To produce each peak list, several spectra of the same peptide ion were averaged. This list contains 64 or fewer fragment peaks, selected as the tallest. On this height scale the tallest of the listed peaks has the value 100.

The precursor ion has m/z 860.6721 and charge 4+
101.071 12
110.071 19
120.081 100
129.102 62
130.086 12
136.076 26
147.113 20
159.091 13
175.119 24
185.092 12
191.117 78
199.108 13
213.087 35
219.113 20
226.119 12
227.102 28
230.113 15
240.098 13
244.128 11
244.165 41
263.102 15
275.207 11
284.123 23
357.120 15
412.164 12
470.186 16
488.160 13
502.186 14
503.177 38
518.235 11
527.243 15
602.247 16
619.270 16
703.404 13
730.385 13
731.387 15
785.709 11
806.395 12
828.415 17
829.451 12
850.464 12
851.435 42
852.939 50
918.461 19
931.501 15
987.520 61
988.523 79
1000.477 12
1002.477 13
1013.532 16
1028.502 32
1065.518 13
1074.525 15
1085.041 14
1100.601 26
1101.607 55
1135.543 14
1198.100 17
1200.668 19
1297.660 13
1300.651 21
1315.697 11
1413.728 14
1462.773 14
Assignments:
* 147.113 = y1 +K
* 275.207 = y2 +K
* 703.404 = y6
* 850.464 = y7 +F
* 1013.532 = y8 +Y
* 1300.651 = y10 +TW
* 1413.728 = y11 +L
* 852.939 = y14++ +PGH
* 918.461 = y15++ +M
* 1028.502 = y17++ +GY
* 1085.041 = y18++ +I
* 1198.100 = y20++ +PE
* 1074.525 = y28+++
* 219.113 = b2 +AF
* 129.102 = y1-H2O
* 130.086 = y1-NH3
* 191.117 = a2
* 284.123 = int. PDA
* 470.186 = int. PDAAD
* 101.071 = Imm-Q
* 110.071 = Imm-H
* 120.081 = Imm-F
* 136.076 = Imm-Y
* 159.091 = Imm-W
Ranking:
  AFPDAADKQTPEIGYMPGHLTWYFGEELKK [highly likely, 90%]
PTMs: none
Explained intensity: 43%
Cleavages seen: 13 of 29
Protein: Protein/nucleic acid deglycase 1 (hchA, P31658)
Protein positions: 208-237
Organism: Escherichia coli
Residues the ladder does not order: A1-F2, P3-T10, P11-E12, G14-Y15, P17-H19, T21-W22, G25-L28

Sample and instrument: Sample source (organism): Escherichia coli. These are HCD spectra.